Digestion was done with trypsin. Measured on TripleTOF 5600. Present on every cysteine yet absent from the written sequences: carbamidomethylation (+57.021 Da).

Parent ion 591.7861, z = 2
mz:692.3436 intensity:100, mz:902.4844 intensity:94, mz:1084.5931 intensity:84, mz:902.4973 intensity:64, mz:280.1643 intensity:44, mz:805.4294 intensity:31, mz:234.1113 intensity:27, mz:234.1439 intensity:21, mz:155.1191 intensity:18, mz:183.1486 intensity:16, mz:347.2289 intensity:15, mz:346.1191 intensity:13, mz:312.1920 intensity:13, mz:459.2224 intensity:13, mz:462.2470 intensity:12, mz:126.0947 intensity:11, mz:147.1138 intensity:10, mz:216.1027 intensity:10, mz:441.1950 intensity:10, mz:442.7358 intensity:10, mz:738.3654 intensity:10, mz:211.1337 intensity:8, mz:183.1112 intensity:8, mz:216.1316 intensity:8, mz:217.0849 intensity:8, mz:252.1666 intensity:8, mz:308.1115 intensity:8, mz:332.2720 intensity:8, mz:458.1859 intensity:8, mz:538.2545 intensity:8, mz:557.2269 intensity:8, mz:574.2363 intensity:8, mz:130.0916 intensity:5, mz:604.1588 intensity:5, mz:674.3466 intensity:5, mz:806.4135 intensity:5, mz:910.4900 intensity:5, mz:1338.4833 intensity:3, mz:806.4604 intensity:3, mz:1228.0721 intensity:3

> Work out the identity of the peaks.
y1 +K at 147.11, y2 +S at 234.14, y3 +L at 347.23, y4 +D at 462.25, y6 +TE at 692.34, y7 +L at 805.43, y8 +P at 902.48, y2-H2O at 216.13, y6-H2O at 674.35, y8-H2O^2 at 442.74, b2-H3PO4 at 183.11, b3-H3PO4 at 280.16, b7-H3PO4 at 738.37, internal PLT at 312.19

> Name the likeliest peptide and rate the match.
* S[Phospho]LPLTEDLSK	0.99

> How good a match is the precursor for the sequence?
Theoretical m/z = 591.7863, thus error = -0.4 ppm.

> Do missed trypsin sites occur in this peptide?
None.

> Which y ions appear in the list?
y1, y2, y3, y4, y6, y7 and y8.

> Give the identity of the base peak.
The m/z 692.3436 peak is y6, meaning the last 6 residues (TEDLSK), charge 1+.